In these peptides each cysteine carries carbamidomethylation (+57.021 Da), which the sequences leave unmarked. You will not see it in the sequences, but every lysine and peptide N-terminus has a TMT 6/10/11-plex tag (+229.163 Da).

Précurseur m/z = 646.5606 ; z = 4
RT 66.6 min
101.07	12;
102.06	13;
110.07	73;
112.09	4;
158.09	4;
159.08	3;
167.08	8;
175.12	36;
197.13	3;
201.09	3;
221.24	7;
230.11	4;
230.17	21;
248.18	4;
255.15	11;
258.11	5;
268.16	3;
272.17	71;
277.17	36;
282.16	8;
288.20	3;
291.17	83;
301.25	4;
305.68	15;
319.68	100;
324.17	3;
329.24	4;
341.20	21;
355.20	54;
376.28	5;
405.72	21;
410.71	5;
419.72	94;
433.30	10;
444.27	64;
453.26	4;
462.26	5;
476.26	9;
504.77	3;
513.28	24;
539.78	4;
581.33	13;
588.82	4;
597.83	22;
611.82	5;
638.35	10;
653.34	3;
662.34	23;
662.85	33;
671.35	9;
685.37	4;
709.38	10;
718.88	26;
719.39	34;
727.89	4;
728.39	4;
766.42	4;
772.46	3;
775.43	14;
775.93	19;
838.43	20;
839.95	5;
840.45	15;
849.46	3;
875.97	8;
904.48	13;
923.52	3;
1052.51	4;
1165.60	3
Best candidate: VDHGAEIITQS(+79.97)PSRSSVAS(+79.97)PR (favoured); or VDHGAEIIT(+79.97)QSPSRSSVAS(+79.97)PR (outside chance)
The peaks do not settle the modification site.
Protein: Microtubule-associated protein 2 (Map2, P20357); Taxon: Mus musculus; Measured neutral mass: 2582.213 Da
Fragment ions, assuming the first:
175.12 → y1
272.17 → y2
329.24 → b1
444.27 → b2
581.33 → b3
291.17 → b3++
638.35 → b4
319.68 → b4++
709.38 → b5
355.20 → b5++
838.43 → b6
419.72 → b6++
476.26 → b7++
158.09 → y1-NH3
255.15 → y2-NH3
685.37 → y7-H3PO4
513.28 → y10-H3PO4++
282.16 → b3-H2O++
410.71 → b6-H2O++
301.25 → a1
201.09 → int(AE)
230.11 → int(TQ)
258.11 → int(GAE)
101.07 → imm. Q
102.06 → imm. E
110.07 → imm. H
112.09 → imm. R-NH3
230.17 → tag ion

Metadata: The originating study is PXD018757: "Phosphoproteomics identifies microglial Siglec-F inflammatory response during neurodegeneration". The biological material was derived from Mus musculus. Experimental condition: method: TMT labelled, phosphopeptide enrichment, LC-MS/MS. The proteins underwent trypsin digestion. Fragmentation | HCD.